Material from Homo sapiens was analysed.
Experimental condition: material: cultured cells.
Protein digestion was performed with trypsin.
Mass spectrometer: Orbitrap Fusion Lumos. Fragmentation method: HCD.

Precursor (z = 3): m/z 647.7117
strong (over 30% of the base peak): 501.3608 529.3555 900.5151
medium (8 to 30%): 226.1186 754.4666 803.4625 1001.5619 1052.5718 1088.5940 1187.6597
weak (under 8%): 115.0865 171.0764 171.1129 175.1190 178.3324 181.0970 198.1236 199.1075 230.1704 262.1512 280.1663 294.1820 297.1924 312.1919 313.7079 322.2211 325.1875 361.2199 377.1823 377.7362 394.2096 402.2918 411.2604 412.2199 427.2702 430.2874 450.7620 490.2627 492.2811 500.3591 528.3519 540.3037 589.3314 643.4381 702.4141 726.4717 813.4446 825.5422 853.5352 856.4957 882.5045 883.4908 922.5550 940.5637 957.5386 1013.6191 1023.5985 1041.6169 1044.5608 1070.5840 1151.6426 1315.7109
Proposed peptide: (+229.16)-K(+72.02)VPQVSTPTLVEVSR
Match confidence: 75%
Next best: none
Precursor neutral mass: 1940.113 Da
Marked peaks: 171.11: TP-CO internal | 175.12: y1+ | 181.10: TP-H2O internal | 198.12: PQ-CO internal | 199.11: TP internal | 226.12: PQ internal | 230.17: tag ion | 262.15: y2+ | 294.18: PTL-H2O internal | 312.19: PTL internal | 313.71: b3++ | 325.19: VPQ internal | 361.22: y3+ | 377.74: b4++ | 402.29: a1+ | 411.26: PTLV internal | 412.22: PQVS internal | 427.27: b5++ | 430.29: b1+ | 450.76: y8++ | 490.26: y4+ | 492.28: y9-H2O++ | 501.36: a2+ | 529.36: b2+ | 540.30: PTLVE internal | 589.33: y5+ | 702.41: y6+ | 726.47: a4+ | 754.47: b4+ | 803.46: y7+ | 825.54: a5+ | 853.54: b5+ | 882.50: y8-H2O+ | 883.49: y8-NH3+ | 900.52: y8+ | 922.56: b6-H2O+ | 940.56: b6+ | 1001.56: y9+ | 1013.62: a7+ | 1023.60: b7-H2O+ | 1041.62: b7+ | 1070.58: y10-H2O+ | 1088.59: y10+ | 1187.66: y11+ | 1315.71: y12+